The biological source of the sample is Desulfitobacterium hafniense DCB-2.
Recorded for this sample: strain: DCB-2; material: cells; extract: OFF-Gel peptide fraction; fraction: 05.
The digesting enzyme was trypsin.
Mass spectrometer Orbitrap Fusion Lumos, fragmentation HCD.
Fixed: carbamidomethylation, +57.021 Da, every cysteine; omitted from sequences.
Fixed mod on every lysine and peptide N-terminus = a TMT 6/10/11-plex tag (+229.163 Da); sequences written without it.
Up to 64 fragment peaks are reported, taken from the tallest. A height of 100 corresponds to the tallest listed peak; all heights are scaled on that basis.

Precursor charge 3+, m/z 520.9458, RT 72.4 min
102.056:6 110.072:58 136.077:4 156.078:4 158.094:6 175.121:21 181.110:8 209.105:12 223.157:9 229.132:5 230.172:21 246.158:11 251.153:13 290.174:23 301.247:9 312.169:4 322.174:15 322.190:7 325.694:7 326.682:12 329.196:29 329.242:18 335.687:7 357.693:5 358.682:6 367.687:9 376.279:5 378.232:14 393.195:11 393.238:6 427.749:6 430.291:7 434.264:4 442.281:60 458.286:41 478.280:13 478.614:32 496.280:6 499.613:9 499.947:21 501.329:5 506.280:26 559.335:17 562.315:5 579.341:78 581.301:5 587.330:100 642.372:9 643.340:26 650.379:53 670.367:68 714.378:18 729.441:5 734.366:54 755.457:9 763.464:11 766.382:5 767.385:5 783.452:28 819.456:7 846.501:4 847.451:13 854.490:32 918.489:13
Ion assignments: 102.06 (E immonium); 110.07 (H immonium); 158.09 (y_1-NH3); 175.12 (y_1); 181.11 (internal-AH-CO); 209.11 (internal-AH); 223.16 (internal-HL-CO); 229.13 (y_2-NH3); 230.17 (intact tag); 246.16 (y_2); 251.15 (internal-HL); 290.17 (y_5-CH4SO 2+); 301.25 (a_1); 322.17 (y_5 2+); 322.19 (internal-IAH); 325.69 (y_6-CH4SO 2+); 329.20 (y_3-CH4SO); 329.24 (b_1); 357.69 (y_6 2+); 393.20 (y_3); 430.29 (a_2); 442.28 (y_4-CH4SO); 458.29 (b_2); 499.61 (prec-CH4SO 3+); 506.28 (y_4); 559.34 (a_3); 579.34 (y_5-CH4SO); 587.33 (b_3); 643.34 (y_5); 650.38 (y_6-CH4SO); 670.37 (b_4-CH4SO); 714.38 (y_6); 734.37 (b_4); 763.46 (y_7-CH4SO); 783.45 (b_5-CH4SO); 819.46 (a_5); 847.45 (b_5); 854.49 (b_6-CH4SO); 918.49 (b_6)
Putative peptide: VEEM(+15.99)IAHLM(+15.99)AR
P(correct): 99%
Mods: oxidation on M4 and oxidation on M9
Elemental formula: C63[13C]4H114N17[15N]O20S2
Calculated monoisotopic mass: 1559.8003 Da
Mass error: +9.8 ppm
Intensity explained: 82%
Backbone bonds with an ion: 10 of 10
Observed mass: 1559.816 Da